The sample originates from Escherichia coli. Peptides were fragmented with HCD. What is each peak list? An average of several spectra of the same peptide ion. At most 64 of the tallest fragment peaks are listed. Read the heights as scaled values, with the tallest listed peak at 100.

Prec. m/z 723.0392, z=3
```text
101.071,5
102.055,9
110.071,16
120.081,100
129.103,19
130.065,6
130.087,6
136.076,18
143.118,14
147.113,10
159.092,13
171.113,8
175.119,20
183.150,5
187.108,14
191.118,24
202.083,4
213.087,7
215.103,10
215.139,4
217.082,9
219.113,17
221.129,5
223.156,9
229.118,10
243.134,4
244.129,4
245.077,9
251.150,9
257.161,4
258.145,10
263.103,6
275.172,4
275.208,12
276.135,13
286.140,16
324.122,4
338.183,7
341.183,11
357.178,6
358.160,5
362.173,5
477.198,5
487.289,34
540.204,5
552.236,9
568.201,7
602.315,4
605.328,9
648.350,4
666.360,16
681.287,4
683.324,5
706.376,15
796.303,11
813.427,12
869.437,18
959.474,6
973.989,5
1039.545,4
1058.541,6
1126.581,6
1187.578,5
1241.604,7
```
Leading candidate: HISLTNFLDSGLYTSLTER (0.99)
Mods: none; Calculated monoisotopic mass: 2166.0957 Da; Protein match: PTS system mannitol-specific EIICBA component (mtlA, P00550); Residues: 446-464; Taxon: Escherichia coli
What each peak is:
```text
101.071,5 none
102.055,9 imm. E
110.071,16 imm. H
120.081,100 imm. F
129.103,19 none
130.065,6 none
130.087,6 none
136.076,18 imm. Y
143.118,14 GL-CO internal
147.113,10 none
159.092,13 none
171.113,8 GL internal
175.119,20 y1
183.150,5 none
187.108,14 none
191.118,24 none
202.083,4 none
213.087,7 none
215.103,10 none
215.139,4 LT internal
217.082,9 none
219.113,17 none
221.129,5 none
223.156,9 a2
229.118,10 LD internal
243.134,4 none
244.129,4 none
245.077,9 none
251.150,9 b2
257.161,4 none
258.145,10 SGL internal
263.103,6 none
275.172,4 none
275.208,12 none
276.135,13 none
286.140,16 none
324.122,4 none
338.183,7 b3
341.183,11 none
357.178,6 none
358.160,5 none
362.173,5 none
477.198,5 none
487.289,34 none
540.204,5 none
552.236,9 none
568.201,7 none
602.315,4 none
605.328,9 y5
648.350,4 b6-H2O
666.360,16 b6
681.287,4 none
683.324,5 none
706.376,15 y6
796.303,11 none
813.427,12 b7
869.437,18 y7
959.474,6 none
973.989,5 none
1039.545,4 y9
1058.541,6 none
1126.581,6 y10
1187.578,5 none
1241.604,7 y11
```